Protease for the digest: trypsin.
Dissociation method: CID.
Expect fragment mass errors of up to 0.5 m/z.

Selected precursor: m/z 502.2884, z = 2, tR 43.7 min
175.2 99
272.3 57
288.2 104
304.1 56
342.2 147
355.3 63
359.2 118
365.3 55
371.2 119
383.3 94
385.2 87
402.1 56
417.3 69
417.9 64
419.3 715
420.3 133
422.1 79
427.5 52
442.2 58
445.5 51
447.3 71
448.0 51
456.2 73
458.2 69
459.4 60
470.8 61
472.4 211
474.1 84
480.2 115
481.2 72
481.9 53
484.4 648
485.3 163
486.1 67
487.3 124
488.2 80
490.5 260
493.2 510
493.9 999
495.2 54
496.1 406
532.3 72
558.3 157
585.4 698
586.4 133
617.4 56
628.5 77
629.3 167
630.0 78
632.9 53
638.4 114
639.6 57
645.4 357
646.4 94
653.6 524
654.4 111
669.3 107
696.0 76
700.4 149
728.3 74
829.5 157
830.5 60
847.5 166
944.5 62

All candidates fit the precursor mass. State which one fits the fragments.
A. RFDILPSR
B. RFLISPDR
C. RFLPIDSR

RFDILPSR, listed as A. Matched ions (b and y): 11 for A, 8 for B and 7 for C.

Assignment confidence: confident, 99%
Peak identities:
mz,ion
175.2,y1
304.1,b2
342.2,y3-NH3
359.2,y3
402.1,b3-NH3
419.3,b3
420.3,b3 isotope
472.4,y4
493.2,precursor-H2O 2+
532.3,b4
585.4,y5
586.4,y5 isotope
617.4,a5
628.5,b5-NH3
645.4,b5
646.4,b5 isotope
700.4,y6
829.5,b7
847.5,y7